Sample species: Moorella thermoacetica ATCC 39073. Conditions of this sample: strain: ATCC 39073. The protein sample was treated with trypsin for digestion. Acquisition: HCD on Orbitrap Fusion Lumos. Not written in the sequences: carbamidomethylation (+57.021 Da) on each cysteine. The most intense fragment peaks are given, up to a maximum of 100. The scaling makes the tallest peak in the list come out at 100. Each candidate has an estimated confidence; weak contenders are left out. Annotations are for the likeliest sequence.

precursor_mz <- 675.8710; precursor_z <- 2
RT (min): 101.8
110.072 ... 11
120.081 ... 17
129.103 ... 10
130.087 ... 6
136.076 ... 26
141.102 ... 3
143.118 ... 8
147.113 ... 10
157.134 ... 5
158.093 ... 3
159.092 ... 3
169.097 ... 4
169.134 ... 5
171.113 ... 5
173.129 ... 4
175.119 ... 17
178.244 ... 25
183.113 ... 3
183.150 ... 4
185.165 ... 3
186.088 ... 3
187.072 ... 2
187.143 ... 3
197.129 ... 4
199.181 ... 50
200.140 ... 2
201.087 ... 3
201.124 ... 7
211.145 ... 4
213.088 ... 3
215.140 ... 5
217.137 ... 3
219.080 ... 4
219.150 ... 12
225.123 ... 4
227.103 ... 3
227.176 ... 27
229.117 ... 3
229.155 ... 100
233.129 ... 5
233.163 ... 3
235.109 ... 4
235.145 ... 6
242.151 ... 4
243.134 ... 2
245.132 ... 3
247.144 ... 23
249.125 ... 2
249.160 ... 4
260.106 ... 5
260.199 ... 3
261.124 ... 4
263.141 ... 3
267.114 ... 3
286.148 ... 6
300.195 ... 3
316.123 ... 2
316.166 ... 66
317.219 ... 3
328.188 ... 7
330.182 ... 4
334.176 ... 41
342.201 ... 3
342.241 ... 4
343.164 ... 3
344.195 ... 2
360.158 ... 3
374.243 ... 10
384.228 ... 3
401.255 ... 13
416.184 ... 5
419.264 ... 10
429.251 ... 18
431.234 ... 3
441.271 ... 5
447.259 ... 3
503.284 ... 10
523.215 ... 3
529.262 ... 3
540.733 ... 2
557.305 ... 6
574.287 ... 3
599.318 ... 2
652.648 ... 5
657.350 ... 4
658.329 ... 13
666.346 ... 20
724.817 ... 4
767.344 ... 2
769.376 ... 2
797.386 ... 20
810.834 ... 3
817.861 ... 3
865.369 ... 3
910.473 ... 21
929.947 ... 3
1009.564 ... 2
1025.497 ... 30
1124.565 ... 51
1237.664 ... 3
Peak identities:
147.113: y1 +K
260.199: y2 +I
317.219: y3 +G
374.243: y4 +G
503.284: y5 +E
666.346: y6 +Y
797.386: y7 +M
910.473: y8 +L
1025.497: y9 +D
1124.565: y10 +V
1237.664: y11 +I
227.176: b2 +LI
441.271: b4 +VD
129.103: y1-H2O
130.087: y1-NH3
300.195: y3-NH3
199.181: a2
328.188: int. IVD
360.158: int. DLM
136.076: Imm-Y
Proposed peptide: LIVDLMYEGGIK, 99%
Calculated monoisotopic mass: 1349.7265 Da
Bonds covered: 11 of 11
Precursor neutral mass: 1349.727 Da
Stretches of unproven order: none